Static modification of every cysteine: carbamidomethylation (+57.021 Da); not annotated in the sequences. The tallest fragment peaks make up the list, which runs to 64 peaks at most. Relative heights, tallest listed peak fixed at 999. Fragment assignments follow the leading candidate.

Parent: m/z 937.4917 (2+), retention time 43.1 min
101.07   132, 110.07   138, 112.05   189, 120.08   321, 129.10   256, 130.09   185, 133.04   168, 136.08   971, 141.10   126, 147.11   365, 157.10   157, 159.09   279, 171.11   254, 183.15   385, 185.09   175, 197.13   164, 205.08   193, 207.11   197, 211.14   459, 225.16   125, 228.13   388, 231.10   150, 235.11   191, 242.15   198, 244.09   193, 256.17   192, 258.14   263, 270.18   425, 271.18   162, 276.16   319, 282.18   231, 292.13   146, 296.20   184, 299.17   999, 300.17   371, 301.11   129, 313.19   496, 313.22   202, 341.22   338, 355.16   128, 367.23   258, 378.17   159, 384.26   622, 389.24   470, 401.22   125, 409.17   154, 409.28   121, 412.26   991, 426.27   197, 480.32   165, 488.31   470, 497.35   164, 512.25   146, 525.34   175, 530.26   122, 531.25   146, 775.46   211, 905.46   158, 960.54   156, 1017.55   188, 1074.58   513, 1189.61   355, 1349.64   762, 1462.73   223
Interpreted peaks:
y1-H2O	129.10
y1-NH3	130.09
imm. C(cam)	133.04
y1	147.11
b2	171.11
internal-GVA	228.13
internal-VAA	242.15
internal-AAI	256.17
y2-H2O	258.14
b3	270.18
y2	276.16
internal-GVAA	299.17
a4	313.22
b4	341.22
a5	384.26
y3	389.24
b5	412.26
y4	488.31
a6	497.35
b6	525.34
y7	775.46
y10	960.54
y11	1017.55
y12	1074.58
y13	1189.61
y14	1349.64
y15	1462.73
Proposed peptide: IGVAAICN[+0.9840]GGGGASSIVIEK
Estimated confidence: near certain, 99%
Lower-ranked matches: none
Modified residues: deamidation on N8; Theoretical neutral mass: 1872.9615 Da; Precursor mass error: +3.9 ppm; Matched intensity: 55%; Cleavages seen: 14 of 19; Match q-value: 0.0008; Protein's organism: Saccharomyces cerevisiae; Neutral mass: 1872.969 Da; Order not fixed by the main ion series: I1-G2, G11-A13, S14-I16

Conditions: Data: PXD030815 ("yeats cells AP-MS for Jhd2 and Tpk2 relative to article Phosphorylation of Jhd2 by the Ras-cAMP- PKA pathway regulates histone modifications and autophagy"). Origin (species): Saccharomyces cerevisiae. Sample details: material: affinity-purified protein complexes from cell lysate; medium: YPD rich medium; time: grown to OD600 1.0; extract: anti-FLAG or IgG bead affinity purification, on-bead trypsin digest. The protease here was trypsin. Measured on Q Exactive HF (HCD).